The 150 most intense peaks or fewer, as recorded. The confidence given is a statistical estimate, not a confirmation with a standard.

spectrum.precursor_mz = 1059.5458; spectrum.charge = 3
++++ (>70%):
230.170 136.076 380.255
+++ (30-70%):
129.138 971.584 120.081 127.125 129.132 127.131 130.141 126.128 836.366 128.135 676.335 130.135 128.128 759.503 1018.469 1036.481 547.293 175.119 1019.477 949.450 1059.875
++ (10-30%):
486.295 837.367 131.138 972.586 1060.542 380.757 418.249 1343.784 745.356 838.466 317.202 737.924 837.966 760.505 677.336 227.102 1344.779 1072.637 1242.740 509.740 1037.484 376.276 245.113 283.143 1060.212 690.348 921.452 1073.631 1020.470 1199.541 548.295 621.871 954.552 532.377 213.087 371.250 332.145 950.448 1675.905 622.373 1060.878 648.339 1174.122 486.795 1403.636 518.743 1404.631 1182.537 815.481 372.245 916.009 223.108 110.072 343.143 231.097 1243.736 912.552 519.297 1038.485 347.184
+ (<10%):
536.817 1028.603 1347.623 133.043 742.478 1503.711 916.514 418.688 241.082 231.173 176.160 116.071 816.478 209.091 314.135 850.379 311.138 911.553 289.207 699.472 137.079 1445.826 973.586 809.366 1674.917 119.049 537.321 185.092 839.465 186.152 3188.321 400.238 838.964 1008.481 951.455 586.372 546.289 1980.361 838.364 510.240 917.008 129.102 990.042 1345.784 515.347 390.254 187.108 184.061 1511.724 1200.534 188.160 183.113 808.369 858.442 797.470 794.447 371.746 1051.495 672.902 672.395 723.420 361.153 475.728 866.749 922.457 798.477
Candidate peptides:
1. (+229.16)-STEEC(+57.02)LSYFGVSE(+14.02)TTGLTPDQVK(+229.16)R (85%)
Modifications: a TMT 6/10/11-plex tag on the N-terminus, carbamidomethylation on C5, methylation on E13 and a TMT 6/10/11-plex tag on K23
Calculated mass: 3175.6113 Da
Explained intensity: 81%
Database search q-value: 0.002
Order taken from the database: E13-T14, G16-L17, P19-D20, Q21-V22
Fragment assignments: 175.119: y1; 532.377: y2; 759.503: y4; 380.255: y4^2; 971.584: y6; 486.295: y6^2; 1072.637: y7; 536.817: y7^2; 1242.740: y9; 621.871: y9^2; 1343.784: y10; 672.395: y10^2; 794.447: y12^2; 1674.917: y13; 837.966: y13^2; 916.009: y15^2; 317.202: b1; 418.249: b2; 547.293: b3; 676.335: b4; 836.366: b5; 949.450: b6; 1036.481: b7; 1199.541: b8; 1403.636: b10; 515.347: y2-NH3; 742.478: y4-NH3; 371.746: y4-NH3^2; 954.552: y6-NH3; 400.238: b2-H2O; 1018.469: b7-H2O; 289.207: a1; 390.254: a2; 519.297: a3; 648.339: a4; 808.369: a5; 921.452: a6; 1008.481: a7; 185.092: int. PD-CO; 187.108: int. VS; 213.087: int. PD; 227.102: int. E(+14.02)T-H2O; 231.097: int. TE; 245.113: int. E(+14.02)T; 283.143: int. YF-CO; 311.138: int. YF; 314.135: int. TPD; 332.145: int. SE(+14.02)T; 343.143: int. C(+57.02)LS-H2O; 361.153: int. C(+57.02)LS; 797.470: int. PDQVK(+229.16); 120.081: immonium F; 133.043: immonium C(cam); 136.076: immonium Y; 230.170: tag ion; 126.128: reporter; 127.125: reporter; 127.131: reporter; 128.128: reporter; 128.135: reporter; 129.132: reporter; 129.138: reporter; 130.135: reporter; 130.141: reporter; 131.138: reporter; 137.079: immonium Y M+1; 231.173: tag ion M+1; 380.757: y4^2 M+1; 486.795: y6^2 M+1; 537.321: y7^2 M+1; 548.295: b3 M+1; 622.373: y9^2 M+1; 672.902: y10^2 M+1; 677.336: b4 M+1; 760.505: y4 M+1; 798.477: int. PDQVK(+229.16) M+1; 837.367: b5 M+1; 838.364: b5 M+2; 838.466: y13^2 M+1; 838.964: y13^2 M+2; 839.465: y13^2 M+3; 916.514: y15^2 M+1; 917.008: y15^2 M+2; 922.457: a6 M+1; 950.448: b6 M+1; 951.455: b6 M+2; 972.586: y6 M+1; 973.586: y6 M+2; 1019.477: b7-H2O M+1; 1037.484: b7 M+1; 1038.485: b7 M+2; 1073.631: y7 M+1; 1200.534: b8 M+1; 1243.736: y9 M+1; 1344.779: y10 M+1; 1345.784: y10 M+2; 1404.631: b10 M+1

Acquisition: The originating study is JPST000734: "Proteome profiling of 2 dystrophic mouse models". The analysed material came from Mus musculus. Proteins were digested with trypsin. Instrument: Q Exactive; fragmentation: HCD.